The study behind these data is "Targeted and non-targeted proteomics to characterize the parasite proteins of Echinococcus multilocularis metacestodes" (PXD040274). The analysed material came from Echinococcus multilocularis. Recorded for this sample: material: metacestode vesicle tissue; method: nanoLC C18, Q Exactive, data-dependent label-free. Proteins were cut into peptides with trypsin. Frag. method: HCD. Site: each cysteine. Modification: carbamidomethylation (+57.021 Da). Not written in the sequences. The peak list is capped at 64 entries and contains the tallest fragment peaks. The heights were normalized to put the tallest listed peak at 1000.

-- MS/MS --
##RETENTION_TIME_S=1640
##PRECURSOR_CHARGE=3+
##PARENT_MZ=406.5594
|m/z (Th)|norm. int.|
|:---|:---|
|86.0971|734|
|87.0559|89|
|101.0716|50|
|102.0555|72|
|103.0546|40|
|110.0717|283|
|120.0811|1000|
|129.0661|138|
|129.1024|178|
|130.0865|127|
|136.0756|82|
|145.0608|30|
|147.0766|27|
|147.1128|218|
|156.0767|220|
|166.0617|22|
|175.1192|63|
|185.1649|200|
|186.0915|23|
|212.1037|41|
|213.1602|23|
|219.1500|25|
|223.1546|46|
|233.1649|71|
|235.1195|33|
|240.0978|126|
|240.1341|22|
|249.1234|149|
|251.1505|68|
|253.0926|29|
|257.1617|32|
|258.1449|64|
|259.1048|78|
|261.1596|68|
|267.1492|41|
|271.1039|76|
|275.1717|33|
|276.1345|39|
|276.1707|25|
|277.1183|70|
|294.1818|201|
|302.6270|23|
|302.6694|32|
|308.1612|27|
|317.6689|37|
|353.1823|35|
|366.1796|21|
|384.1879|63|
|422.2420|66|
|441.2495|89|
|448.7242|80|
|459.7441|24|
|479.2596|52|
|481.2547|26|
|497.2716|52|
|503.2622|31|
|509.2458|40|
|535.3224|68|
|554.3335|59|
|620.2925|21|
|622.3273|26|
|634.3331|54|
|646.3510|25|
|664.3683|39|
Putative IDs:
  IVSGNLHILDH (0.99)
Mods: none
Formula: C54H88N16O16
Share of listed intensity explained: 35%
Source protein: UTP--glucose-1-phosphate uridylyltransferase (EmuJ_000843500, A0A068Y7S5)
Organism: Echinococcus multilocularis
Matched peaks:
| m/z | ion |
|---|---|
| 156.0767 | y1 |
| 271.1039 | y2 |
| 384.1879 | y3 |
| 497.2716 | y4 |
| 634.3331 | y5 |
| 317.6689 | y5++ |
| 459.7441 | y8++ |
| 503.2622 | y9++ |
| 213.1602 | b2 |
| 253.0926 | y2-H2O |
| 366.1796 | y3-H2O |
| 479.2596 | y4-H2O |
| 240.1341 | y4-H2O++ |
| 185.1649 | a2 |
| 259.1048 | int(SGN) |
| 86.0971 | immonium L/I |
| 87.0559 | immonium N |
| 110.0717 | immonium H |